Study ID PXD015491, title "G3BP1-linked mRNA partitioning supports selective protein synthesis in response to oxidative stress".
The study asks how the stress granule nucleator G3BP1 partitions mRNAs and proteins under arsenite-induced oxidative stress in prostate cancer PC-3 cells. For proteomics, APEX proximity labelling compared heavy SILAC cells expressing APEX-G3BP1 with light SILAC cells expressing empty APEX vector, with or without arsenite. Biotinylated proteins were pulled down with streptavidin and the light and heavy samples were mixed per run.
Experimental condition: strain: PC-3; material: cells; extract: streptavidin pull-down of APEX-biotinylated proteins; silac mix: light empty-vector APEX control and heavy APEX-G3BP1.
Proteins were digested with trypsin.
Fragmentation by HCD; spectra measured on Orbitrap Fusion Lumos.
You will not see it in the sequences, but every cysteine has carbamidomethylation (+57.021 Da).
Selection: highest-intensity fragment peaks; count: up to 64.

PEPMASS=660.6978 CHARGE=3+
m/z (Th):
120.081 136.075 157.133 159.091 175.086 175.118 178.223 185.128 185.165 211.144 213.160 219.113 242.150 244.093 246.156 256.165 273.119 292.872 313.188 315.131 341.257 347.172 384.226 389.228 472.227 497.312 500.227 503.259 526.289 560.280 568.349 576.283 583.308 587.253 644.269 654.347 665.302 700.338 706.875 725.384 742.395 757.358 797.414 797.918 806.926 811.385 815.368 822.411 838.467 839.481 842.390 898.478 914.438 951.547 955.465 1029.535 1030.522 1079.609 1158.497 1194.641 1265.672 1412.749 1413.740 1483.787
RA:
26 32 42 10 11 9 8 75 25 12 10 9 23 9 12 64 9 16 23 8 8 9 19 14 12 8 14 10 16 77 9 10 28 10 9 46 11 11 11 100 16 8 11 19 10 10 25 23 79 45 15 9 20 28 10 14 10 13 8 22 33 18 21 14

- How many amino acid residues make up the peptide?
  The peptide is 19 residues long.

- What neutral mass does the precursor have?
  In daltons, 1979.072, from (m/z − 1.00728) × 3.

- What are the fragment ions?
  120.081 is imm(F), 136.075 is imm(Y), 157.133 is a(2), 185.128 is b(2), 219.113 is AF internal, 242.150 is LQ internal, 244.093 is DQ internal, 256.165 is b(3), 313.188 is ALQ internal, 315.131 is ADQ internal, 347.172 is QAF internal, 384.226 is AALQ internal, 389.228 is y(3), 497.312 is b(5), 526.289 is y(4), 568.349 is b(6), 583.308 is y(5), 654.347 is y(6), 706.875 is y(13)^2+, 725.384 is y(7), 742.395 is y(14)^2+, 797.414 is y(15)-18^2+, 797.918 is y(15)-17^2+, 838.467 is y(8), 898.478 is y(17)^2+, 951.547 is y(9), 1029.535 is b(10), 1079.609 is y(10), 1194.641 is y(11), 1265.672 is y(12), 1412.749 is y(13), 1483.787 is y(14)

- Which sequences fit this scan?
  {"IAALQAFADQLIAAGHYAK[Label:13C(6)15N(2)]": 0.99}

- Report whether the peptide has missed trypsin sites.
  Count: 0.